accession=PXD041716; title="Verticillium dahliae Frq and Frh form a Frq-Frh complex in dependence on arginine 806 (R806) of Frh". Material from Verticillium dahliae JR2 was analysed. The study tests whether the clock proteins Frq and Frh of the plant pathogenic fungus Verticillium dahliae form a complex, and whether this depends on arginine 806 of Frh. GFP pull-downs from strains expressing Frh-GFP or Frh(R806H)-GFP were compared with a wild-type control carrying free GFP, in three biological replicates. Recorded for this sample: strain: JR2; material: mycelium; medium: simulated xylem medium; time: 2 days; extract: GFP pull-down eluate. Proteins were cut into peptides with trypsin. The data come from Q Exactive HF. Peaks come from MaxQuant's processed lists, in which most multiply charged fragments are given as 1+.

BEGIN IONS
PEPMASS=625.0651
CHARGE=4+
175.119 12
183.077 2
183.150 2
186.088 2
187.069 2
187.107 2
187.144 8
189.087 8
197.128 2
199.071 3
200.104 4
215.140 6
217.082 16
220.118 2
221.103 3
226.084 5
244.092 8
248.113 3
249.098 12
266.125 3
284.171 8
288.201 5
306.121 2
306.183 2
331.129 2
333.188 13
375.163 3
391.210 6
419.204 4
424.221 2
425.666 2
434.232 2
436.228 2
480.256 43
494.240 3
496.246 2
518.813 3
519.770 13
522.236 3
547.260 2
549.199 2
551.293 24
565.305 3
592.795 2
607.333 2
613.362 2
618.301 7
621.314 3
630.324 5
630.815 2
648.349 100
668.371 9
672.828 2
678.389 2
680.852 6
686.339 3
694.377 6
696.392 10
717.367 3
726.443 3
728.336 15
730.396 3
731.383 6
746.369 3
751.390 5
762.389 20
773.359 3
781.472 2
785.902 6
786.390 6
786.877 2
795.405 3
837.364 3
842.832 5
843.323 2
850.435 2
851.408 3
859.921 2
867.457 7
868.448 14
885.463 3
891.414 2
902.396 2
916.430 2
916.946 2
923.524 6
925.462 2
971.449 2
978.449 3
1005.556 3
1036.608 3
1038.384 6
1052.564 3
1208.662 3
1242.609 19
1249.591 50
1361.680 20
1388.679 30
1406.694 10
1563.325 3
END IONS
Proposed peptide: QHGIQALHPGYGFLSENPAFASR - 0.99
Mods: none
Explained intensity: 59%
Bond coverage: 12 of 22
From protein: Methylcrotonoyl-CoA carboxylase subunit alpha (BJF96_g6294, A0A2J8FHI3)
Location: 103-125
Species: Verticillium dahliae
Measured neutral mass: 2496.231 Da
Order not shown by the fragments: Q1-H2, G3-I4, Q5-H8, P9-G12, S15-E16, A21-S22
Interpreted peaks: 175.119 (y1), 333.188 (y3), 480.256 (y4), 551.293 (y5), 648.349 (y6), 762.389 (y7), 978.449 (y9), 266.125 (b2), 436.228 (b4), 885.463 (b8), 630.324 (b12++), 1406.694 (b13), 868.448 (b16++), 925.462 (b17++), 248.113 (b2-H2O), 249.098 (b2-NH3), 306.121 (b3-NH3), 419.204 (b4-NH3), 547.260 (b5-NH3), 618.301 (b6-NH3), 730.396 (b7-H2O), 731.383 (b7-NH3), 867.457 (b8-H2O), 434.232 (b8-H2O++), 592.795 (b11-H2O++), 1242.609 (b12-NH3), 621.314 (b12-H2O++), 1388.679 (b13-H2O), 751.390 (b14-H2O++), 795.405 (b15-NH3++), 859.921 (b16-NH3++), 916.430 (b17-H2O++), 916.946 (b17-NH3++), 189.087 (int SE-CO), 199.071 (int SE-H2O), 200.104 (int QA), 217.082 (int SE), 226.084 (int EN-H2O), 244.092 (int EN), 375.163 (int PGYG), 522.236 (int PGYGF)